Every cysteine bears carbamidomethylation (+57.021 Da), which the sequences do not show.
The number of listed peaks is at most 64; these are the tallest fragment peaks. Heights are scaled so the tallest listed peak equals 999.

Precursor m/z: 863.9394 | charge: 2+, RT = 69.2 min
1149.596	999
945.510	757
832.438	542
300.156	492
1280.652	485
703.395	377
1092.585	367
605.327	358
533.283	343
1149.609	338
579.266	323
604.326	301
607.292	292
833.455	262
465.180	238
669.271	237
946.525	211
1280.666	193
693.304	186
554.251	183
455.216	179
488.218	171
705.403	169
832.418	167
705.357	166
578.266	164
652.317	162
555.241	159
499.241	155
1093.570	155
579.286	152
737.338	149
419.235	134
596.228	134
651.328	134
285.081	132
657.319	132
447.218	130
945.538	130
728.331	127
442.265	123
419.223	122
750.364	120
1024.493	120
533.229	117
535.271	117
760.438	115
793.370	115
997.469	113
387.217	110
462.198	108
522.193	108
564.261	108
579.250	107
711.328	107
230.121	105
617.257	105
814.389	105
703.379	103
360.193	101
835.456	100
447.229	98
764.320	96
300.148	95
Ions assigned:
| m/z | ion |
|---|---|
| 533.283 | y4 |
| 604.326 | y5 |
| 703.395 | y6 |
| 832.438 | y7 |
| 945.510 | y8 |
| 1092.585 | y9 |
| 1149.609 | y10 |
| 1280.652 | y11 |
| 300.156 | b3 |
| 447.229 | b4 |
| 578.266 | b5 |
| 1024.493 | b9 |
| 705.357 | y12-H2O++ |
Peptide call: DLAFMGFLEVAMNLR, very high
Modified residues: none | Theoretical neutral mass: 1725.8582 Da | Cleavages seen: 9 of 14 | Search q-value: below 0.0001 | Measured neutral mass: 1725.864 Da

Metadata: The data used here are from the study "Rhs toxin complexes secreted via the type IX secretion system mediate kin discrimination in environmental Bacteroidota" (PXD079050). Organism of origin: Chryseobacterium nematophagum. Experimental condition: material: culture supernatant (secreted proteins); time: overnight culture; extract: TCA precipitation. Cleavage enzyme: trypsin. Measured on timsTOF HT.